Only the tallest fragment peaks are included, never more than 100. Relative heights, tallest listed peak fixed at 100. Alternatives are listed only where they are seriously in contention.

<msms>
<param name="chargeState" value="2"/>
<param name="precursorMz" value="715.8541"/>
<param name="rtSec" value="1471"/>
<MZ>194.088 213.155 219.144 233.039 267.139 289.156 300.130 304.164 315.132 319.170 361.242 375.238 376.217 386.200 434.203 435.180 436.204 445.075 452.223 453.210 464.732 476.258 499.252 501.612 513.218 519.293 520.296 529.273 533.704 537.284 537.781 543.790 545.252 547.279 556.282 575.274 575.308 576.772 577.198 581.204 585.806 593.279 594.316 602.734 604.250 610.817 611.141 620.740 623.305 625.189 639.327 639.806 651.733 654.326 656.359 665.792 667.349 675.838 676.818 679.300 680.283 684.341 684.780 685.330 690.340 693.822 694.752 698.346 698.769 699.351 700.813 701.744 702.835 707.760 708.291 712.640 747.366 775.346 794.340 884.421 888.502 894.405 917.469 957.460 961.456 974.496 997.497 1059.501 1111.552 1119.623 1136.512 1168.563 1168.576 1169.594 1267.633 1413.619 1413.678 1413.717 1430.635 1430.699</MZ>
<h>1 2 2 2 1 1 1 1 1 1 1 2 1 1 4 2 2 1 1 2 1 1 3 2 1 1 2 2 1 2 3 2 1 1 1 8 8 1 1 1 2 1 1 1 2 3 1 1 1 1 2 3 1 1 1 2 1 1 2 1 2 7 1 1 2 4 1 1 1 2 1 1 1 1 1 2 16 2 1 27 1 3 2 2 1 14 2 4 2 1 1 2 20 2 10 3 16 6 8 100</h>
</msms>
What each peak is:
y3 375.238
b4 434.203
y9 2+ 499.252
a5 519.293
b5-H2O 529.273
b5 547.279
y10 2+ 556.282
y5 575.308
b11-NH3 2+ 576.772
b6 684.341
y6 690.340
y7 747.366
y8 884.421
y9 997.497
y10 1111.552
y11 1168.576
y12 1267.633
parent 1430.699
Candidates:
1. YVGNIHGDEALSR (99%)
Mods: none | Error: -0.9 ppm | Bond coverage: 9 of 12 | Order not shown by the fragments: E9-A10, L11-R13

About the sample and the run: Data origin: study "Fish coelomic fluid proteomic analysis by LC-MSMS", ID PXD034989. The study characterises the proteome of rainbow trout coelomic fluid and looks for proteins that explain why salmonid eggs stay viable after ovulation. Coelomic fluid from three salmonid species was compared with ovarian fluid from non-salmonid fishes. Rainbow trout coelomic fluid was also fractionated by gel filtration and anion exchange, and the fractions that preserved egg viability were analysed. Proteins were proteolysed with trypsin. Instrument = timsTOF Pro.